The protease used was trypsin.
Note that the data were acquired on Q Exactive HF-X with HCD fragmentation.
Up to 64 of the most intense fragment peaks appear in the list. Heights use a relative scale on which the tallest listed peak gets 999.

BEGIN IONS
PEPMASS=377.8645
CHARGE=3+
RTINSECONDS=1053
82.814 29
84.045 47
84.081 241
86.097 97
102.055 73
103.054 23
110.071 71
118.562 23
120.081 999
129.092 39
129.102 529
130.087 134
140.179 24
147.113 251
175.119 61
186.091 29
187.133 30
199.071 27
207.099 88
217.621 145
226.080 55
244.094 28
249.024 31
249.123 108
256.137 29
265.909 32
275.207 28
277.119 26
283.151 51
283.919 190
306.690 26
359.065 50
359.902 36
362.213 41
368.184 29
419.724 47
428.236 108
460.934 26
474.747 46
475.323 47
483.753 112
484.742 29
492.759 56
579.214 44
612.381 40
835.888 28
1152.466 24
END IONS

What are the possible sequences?
FENEHSLKK, confident

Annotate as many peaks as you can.
84.05 imm. E-H2O, 84.08 imm. K-NH3, 86.10 imm. L/I, 102.06 imm. E, 110.07 imm. H, 120.08 imm. F, 129.10 y1-H2O, 130.09 y1-NH3, 147.11 y1, 226.08 int. EN-H2O, 244.09 int. EN, 249.12 a2, 275.21 y2, 277.12 b2, 306.69 y5++, 362.21 y6-H2O++, 419.72 y7-NH3++, 428.24 y7++, 475.32 y4, 483.75 y8-H2O++, 492.76 y8++, 612.38 y5

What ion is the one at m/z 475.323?
The ion at m/z 475.323 is y4, corresponding to the last 4 residues (SLKK), charge 1+.

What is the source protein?
Keratin, type I cytoskeletal 23 (Krt23, Q99PS0), residues 161 to 169.